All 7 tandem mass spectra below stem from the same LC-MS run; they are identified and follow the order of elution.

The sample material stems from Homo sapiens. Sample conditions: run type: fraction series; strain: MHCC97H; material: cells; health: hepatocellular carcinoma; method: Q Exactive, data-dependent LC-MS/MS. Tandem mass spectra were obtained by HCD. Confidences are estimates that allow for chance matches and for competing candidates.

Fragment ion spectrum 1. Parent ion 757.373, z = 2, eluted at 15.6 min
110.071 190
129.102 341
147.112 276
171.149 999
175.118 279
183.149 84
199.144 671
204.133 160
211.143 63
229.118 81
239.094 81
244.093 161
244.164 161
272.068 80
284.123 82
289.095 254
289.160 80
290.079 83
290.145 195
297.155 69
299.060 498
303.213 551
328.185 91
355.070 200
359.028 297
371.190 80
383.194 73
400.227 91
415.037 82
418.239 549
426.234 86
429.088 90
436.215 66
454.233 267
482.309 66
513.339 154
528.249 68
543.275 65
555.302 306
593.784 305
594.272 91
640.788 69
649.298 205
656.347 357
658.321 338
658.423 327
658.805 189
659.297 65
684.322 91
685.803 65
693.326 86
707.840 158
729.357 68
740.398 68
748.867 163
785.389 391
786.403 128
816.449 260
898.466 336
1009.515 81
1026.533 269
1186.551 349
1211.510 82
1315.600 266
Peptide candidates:
1) VVEC[+57.0215]QLETHN[+0.9840]RK [almost certain, 99%]
Assignments:
110.071 190 imm(H)
129.102 341 y1-H2O
147.112 276 y1
171.149 999 a2
175.118 279 unknown
183.149 84 unknown
199.144 671 b2
204.133 160 unknown
211.143 63 unknown
229.118 81 internal VE
239.094 81 unknown
244.093 161 unknown
244.164 161 unknown
272.068 80 internal EC[+57.0215]-H2O
284.123 82 unknown
289.095 254 internal C[+57.0215]Q
289.160 80 unknown
290.079 83 internal EC[+57.0215]
290.145 195 unknown
297.155 69 unknown
299.060 498 unknown
303.213 551 y2
328.185 91 b3
355.070 200 unknown
359.028 297 unknown
371.190 80 internal QLE
383.194 73 unknown
400.227 91 y3-H2O
415.037 82 unknown
418.239 549 y3
426.234 86 unknown
429.088 90 unknown
436.215 66 unknown
454.233 267 unknown
482.309 66 unknown
513.339 154 unknown
528.249 68 unknown
543.275 65 unknown
555.302 306 y4
593.784 305 y9++
594.272 91 unknown
640.788 69 unknown
649.298 205 y10-H2O++
656.347 357 y5
658.321 338 unknown
658.423 327 unknown
658.805 189 unknown
659.297 65 unknown
684.322 91 b11++
685.803 65 unknown
693.326 86 unknown
707.840 158 y11++
729.357 68 b6
740.398 68 unknown
748.867 163 parent-NH3++
785.389 391 y6
786.403 128 unknown
816.449 260 unknown
898.466 336 y7
1009.515 81 y8-NH3
1026.533 269 y8
1186.551 349 y9
1211.510 82 unknown
1315.600 266 y10

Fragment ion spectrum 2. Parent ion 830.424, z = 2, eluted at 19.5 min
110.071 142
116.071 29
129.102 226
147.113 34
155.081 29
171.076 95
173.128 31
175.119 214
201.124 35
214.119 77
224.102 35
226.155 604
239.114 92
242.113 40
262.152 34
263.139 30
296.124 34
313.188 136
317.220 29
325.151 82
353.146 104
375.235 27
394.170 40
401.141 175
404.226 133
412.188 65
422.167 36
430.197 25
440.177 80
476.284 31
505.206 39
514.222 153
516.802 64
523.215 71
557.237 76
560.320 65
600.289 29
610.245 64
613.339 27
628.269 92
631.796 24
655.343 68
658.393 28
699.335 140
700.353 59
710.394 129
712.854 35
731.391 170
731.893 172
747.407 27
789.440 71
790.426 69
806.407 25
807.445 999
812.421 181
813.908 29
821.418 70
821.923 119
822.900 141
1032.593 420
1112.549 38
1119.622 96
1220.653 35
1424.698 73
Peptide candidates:
1) [-17.0265]-QSPGSTSPKPPHTLSR [almost certain, 99%]
Assignments:
110.071 142 imm(H)
116.071 29 unknown
129.102 226 unknown
147.113 34 unknown
155.081 29 internal PG
171.076 95 a2
173.128 31 internal LS-CO
175.119 214 y1
201.124 35 internal LS
214.119 77 unknown
224.102 35 internal SPG-H2O
226.155 604 internal PK
239.114 92 internal HT
242.113 40 internal SPG
262.152 34 y2
263.139 30 unknown
296.124 34 b3
313.188 136 internal SPK
317.220 29 unknown
325.151 82 a4
353.146 104 b4
375.235 27 y3
394.170 40 unknown
401.141 175 unknown
404.226 133 unknown
412.188 65 unknown
422.167 36 b5-H2O
430.197 25 unknown
440.177 80 b5
476.284 31 y4
505.206 39 unknown
514.222 153 unknown
516.802 64 y9++
523.215 71 b6-H2O
557.237 76 unknown
560.320 65 y10++
600.289 29 unknown
610.245 64 b7-H2O
613.339 27 y5
628.269 92 unknown
631.796 24 unknown
655.343 68 unknown
658.393 28 unknown
699.335 140 unknown
700.353 59 unknown
710.394 129 y6
712.854 35 unknown
731.391 170 y14++
731.893 172 y14++ isotope
747.407 27 unknown
789.440 71 y7-H2O
790.426 69 y7-NH3
806.407 25 unknown
807.445 999 y7
812.421 181 unknown
813.908 29 unknown
821.418 70 parent-H2O++
821.923 119 parent-NH3++
822.900 141 unknown
1032.593 420 y9
1112.549 38 unknown
1119.622 96 y10
1220.653 35 unknown
1424.698 73 unknown

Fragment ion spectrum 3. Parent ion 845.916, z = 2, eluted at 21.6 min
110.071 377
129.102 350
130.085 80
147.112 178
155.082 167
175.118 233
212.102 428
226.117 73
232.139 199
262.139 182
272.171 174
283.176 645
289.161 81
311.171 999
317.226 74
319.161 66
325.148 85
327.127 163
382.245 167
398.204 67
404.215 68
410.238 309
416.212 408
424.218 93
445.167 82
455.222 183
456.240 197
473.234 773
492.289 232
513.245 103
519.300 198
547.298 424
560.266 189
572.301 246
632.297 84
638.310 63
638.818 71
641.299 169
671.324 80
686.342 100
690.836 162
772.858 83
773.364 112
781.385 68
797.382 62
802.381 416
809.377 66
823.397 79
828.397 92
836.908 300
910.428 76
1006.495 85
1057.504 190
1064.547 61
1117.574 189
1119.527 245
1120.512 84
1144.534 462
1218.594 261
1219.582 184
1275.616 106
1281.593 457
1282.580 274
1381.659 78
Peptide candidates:
1) PGGVVHSFSHNVGPGDK [almost certain, 99%]
Assignments:
110.071 377 imm(H)
129.102 350 y1-H2O
130.085 80 y1-NH3
147.112 178 y1
155.082 167 b2
175.118 233 unknown
212.102 428 b3
226.117 73 unknown
232.139 199 unknown
262.139 182 y2
272.171 174 unknown
283.176 645 a4
289.161 81 unknown
311.171 999 b4
317.226 74 unknown
319.161 66 y3
325.148 85 unknown
327.127 163 internal GPGD
382.245 167 a5
398.204 67 y4-H2O
404.215 68 unknown
410.238 309 b5
416.212 408 y4
424.218 93 unknown
445.167 82 unknown
455.222 183 y5-H2O
456.240 197 unknown
473.234 773 y5
492.289 232 unknown
513.245 103 unknown
519.300 198 a6
547.298 424 b6
560.266 189 b11++
572.301 246 y6
632.297 84 y12-H2O++
638.310 63 b13++
638.818 71 unknown
641.299 169 y12++
671.324 80 unknown
686.342 100 y7
690.836 162 y13++
772.858 83 b16++
773.364 112 b16++ isotope
781.385 68 b8
797.382 62 y16++
802.381 416 unknown
809.377 66 unknown
823.397 79 y8
828.397 92 unknown
836.908 300 parent-H2O++
910.428 76 y9
1006.495 85 unknown
1057.504 190 y10
1064.547 61 unknown
1117.574 189 unknown
1119.527 245 b11
1120.512 84 unknown
1144.534 462 y11
1218.594 261 b12
1219.582 184 unknown
1275.616 106 b13
1281.593 457 y12
1282.580 274 unknown
1381.659 78 unknown

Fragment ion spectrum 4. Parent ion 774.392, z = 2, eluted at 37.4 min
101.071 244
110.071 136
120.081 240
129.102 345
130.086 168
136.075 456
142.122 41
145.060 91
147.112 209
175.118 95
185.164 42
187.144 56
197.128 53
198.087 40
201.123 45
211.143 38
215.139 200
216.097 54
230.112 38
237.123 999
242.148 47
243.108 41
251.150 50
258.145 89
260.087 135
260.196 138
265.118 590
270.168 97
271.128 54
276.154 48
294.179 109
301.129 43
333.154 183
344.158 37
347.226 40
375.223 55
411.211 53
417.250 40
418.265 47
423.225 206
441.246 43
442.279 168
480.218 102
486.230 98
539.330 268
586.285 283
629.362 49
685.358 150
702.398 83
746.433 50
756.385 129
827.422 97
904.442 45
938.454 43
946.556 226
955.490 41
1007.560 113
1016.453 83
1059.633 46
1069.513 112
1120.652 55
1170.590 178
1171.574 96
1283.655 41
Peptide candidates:
1) TYITNQAAVYFEK [almost certain, 99%]
Assignments:
101.071 244 imm(Q)
110.071 136 unknown
120.081 240 imm(F)
129.102 345 y1-H2O
130.086 168 y1-NH3
136.075 456 imm(Y)
142.122 41 unknown
145.060 91 unknown
147.112 209 y1
175.118 95 unknown
185.164 42 unknown
187.144 56 internal IT-CO
197.128 53 internal IT-H2O
198.087 40 internal TN-H2O
201.123 45 unknown
211.143 38 unknown
215.139 200 internal IT
216.097 54 internal TN
230.112 38 unknown
237.123 999 a2
242.148 47 internal AAV
243.108 41 internal NQ
251.150 50 unknown
258.145 89 y2-H2O
260.087 135 unknown
260.196 138 unknown
265.118 590 b2
270.168 97 unknown
271.128 54 unknown
276.154 48 y2
294.179 109 unknown
301.129 43 unknown
333.154 183 unknown
344.158 37 internal TNQ
347.226 40 unknown
375.223 55 unknown
411.211 53 unknown
417.250 40 unknown
418.265 47 unknown
423.225 206 y3
441.246 43 unknown
442.279 168 unknown
480.218 102 unknown
486.230 98 unknown
539.330 268 unknown
586.285 283 y4
629.362 49 unknown
685.358 150 y5
702.398 83 unknown
746.433 50 unknown
756.385 129 y6
827.422 97 y7
904.442 45 unknown
938.454 43 y8-NH3
946.556 226 unknown
955.490 41 y8
1007.560 113 unknown
1016.453 83 unknown
1059.633 46 unknown
1069.513 112 y9
1120.652 55 unknown
1170.590 178 y10
1171.574 96 unknown
1283.655 41 y11

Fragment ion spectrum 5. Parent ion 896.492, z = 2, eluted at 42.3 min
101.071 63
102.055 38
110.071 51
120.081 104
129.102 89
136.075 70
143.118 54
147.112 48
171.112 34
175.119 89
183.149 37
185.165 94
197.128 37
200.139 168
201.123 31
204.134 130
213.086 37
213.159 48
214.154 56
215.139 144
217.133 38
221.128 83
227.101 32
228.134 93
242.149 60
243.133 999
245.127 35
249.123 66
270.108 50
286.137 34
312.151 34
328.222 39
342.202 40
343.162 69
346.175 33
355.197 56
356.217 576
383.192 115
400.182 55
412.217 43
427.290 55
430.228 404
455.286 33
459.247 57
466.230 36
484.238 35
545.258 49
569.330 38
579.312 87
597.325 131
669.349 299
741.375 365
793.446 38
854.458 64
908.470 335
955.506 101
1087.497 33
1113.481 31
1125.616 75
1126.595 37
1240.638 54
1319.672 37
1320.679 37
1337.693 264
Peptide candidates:
1) LEIVPN[+0.9840]GITLPVDPEGK [almost certain, 99%]
Assignments:
101.071 63 unknown
102.055 38 imm(E)
110.071 51 unknown
120.081 104 unknown
129.102 89 y1-H2O
136.075 70 unknown
143.118 54 internal GI-CO
147.112 48 y1
171.112 34 internal GI
175.119 89 unknown
183.149 37 unknown
185.165 94 internal IV-CO
197.128 37 internal VP
200.139 168 unknown
201.123 31 unknown
204.134 130 y2
213.086 37 internal PN[+0.9840]
213.159 48 internal IV
214.154 56 unknown
215.139 144 a2
217.133 38 unknown
221.128 83 unknown
227.101 32 internal PE
228.134 93 unknown
242.149 60 unknown
243.133 999 b2
245.127 35 unknown
249.123 66 unknown
270.108 50 internal PN[+0.9840]G
286.137 34 internal N[+0.9840]GI
312.151 34 unknown
328.222 39 a3
342.202 40 internal EIV
343.162 69 unknown
346.175 33 unknown
355.197 56 unknown
356.217 576 b3
383.192 115 internal PN[+0.9840]GI
400.182 55 unknown
412.217 43 y4-H2O
427.290 55 a4
430.228 404 y4
455.286 33 b4
459.247 57 unknown
466.230 36 unknown
484.238 35 internal PN[+0.9840]GIT
545.258 49 y5
569.330 38 unknown
579.312 87 unknown
597.325 131 internal PN[+0.9840]GITL
669.349 299 y13++
741.375 365 y7
793.446 38 unknown
854.458 64 y8
908.470 335 unknown
955.506 101 y9
1087.497 33 unknown
1113.481 31 unknown
1125.616 75 y11
1126.595 37 unknown
1240.638 54 y12
1319.672 37 y13-H2O
1320.679 37 y13-H2O isotope
1337.693 264 y13

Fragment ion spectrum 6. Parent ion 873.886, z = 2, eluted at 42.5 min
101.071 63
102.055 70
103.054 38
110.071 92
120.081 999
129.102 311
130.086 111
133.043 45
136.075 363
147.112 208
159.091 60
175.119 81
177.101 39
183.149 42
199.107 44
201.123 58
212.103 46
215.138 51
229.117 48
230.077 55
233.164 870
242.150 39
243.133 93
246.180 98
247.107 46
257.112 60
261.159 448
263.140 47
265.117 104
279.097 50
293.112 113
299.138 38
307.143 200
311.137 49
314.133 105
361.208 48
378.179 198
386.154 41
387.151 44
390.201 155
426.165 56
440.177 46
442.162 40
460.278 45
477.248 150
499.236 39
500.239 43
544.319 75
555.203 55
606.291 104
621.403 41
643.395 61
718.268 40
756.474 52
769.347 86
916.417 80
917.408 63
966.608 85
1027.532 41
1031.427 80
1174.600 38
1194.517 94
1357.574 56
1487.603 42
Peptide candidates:
1) FLEYYDFYEVAC[+57.0215]K [almost certain, 99%]
Assignments:
101.071 63 unknown
102.055 70 imm(E)
103.054 38 unknown
110.071 92 unknown
120.081 999 imm(F)
129.102 311 y1-H2O
130.086 111 y1-NH3
133.043 45 imm(C(cam))
136.075 363 imm(Y)
147.112 208 y1
159.091 60 unknown
175.119 81 unknown
177.101 39 unknown
183.149 42 unknown
199.107 44 unknown
201.123 58 internal EV-CO
212.103 46 unknown
215.138 51 internal LE-CO
229.117 48 internal EV
230.077 55 unknown
233.164 870 a2
242.150 39 unknown
243.133 93 internal LE
246.180 98 unknown
247.107 46 unknown
257.112 60 unknown
261.159 448 b2
263.140 47 unknown
265.117 104 internal EY-CO
279.097 50 internal YD
293.112 113 internal EY
299.138 38 unknown
307.143 200 y2
311.137 49 internal FY
314.133 105 unknown
361.208 48 unknown
378.179 198 y3
386.154 41 unknown
387.151 44 unknown
390.201 155 b3
426.165 56 internal YDF
440.177 46 internal FYE
442.162 40 internal YYD
460.278 45 unknown
477.248 150 y4
499.236 39 unknown
500.239 43 unknown
544.319 75 unknown
555.203 55 internal DFYE
606.291 104 y5
621.403 41 unknown
643.395 61 unknown
718.268 40 unknown
756.474 52 unknown
769.347 86 y6
916.417 80 y7
917.408 63 unknown
966.608 85 unknown
1027.532 41 unknown
1031.427 80 unknown
1174.600 38 unknown
1194.517 94 y9
1357.574 56 y10
1487.603 42 unknown

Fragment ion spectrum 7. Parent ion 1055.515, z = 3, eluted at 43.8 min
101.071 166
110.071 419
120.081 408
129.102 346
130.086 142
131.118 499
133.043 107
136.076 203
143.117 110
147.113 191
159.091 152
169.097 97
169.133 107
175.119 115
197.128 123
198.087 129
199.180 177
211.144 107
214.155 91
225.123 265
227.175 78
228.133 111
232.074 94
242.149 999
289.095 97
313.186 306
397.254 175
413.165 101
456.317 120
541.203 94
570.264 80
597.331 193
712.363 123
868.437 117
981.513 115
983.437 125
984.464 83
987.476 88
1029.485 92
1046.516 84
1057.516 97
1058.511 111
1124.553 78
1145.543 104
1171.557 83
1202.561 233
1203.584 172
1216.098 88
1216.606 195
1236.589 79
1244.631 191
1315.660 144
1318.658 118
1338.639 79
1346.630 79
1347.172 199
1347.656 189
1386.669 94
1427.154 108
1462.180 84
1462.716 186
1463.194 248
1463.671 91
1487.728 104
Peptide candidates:
1) LQAC[+57.0215]GFGPSFFLSHQTALGSAFQDAEHLK [almost certain, 99%]
Assignments:
101.071 166 imm(Q)
110.071 419 imm(H)
120.081 408 imm(F)
129.102 346 y1-H2O
130.086 142 y1-NH3
131.118 499 unknown
133.043 107 imm(C(cam))
136.076 203 unknown
143.117 110 unknown
147.113 191 y1
159.091 152 unknown
169.097 97 unknown
169.133 107 unknown
175.119 115 unknown
197.128 123 unknown
198.087 129 unknown
199.180 177 unknown
211.144 107 unknown
214.155 91 a2
225.123 265 b2-NH3
227.175 78 unknown
228.133 111 unknown
232.074 94 internal AC[+57.0215]
242.149 999 b2
289.095 97 internal AC[+57.0215]G
313.186 306 b3
397.254 175 y3
413.165 101 unknown
456.317 120 unknown
541.203 94 unknown
570.264 80 unknown
597.331 193 y5
712.363 123 y6
868.437 117 y16-NH3++
981.513 115 unknown
983.437 125 unknown
984.464 83 unknown
987.476 88 y8
1029.485 92 unknown
1046.516 84 unknown
1057.516 97 unknown
1058.511 111 y9
1124.553 78 unknown
1145.543 104 y10
1171.557 83 unknown
1202.561 233 y11
1203.584 172 unknown
1216.098 88 y22++
1216.606 195 y22++ isotope
1236.589 79 unknown
1244.631 191 y23++
1315.660 144 y12
1318.658 118 unknown
1338.639 79 unknown
1346.630 79 y25++
1347.172 199 unknown
1347.656 189 unknown
1386.669 94 y13
1427.154 108 unknown
1462.180 84 y27++
1462.716 186 unknown
1463.194 248 unknown
1463.671 91 unknown
1487.728 104 y14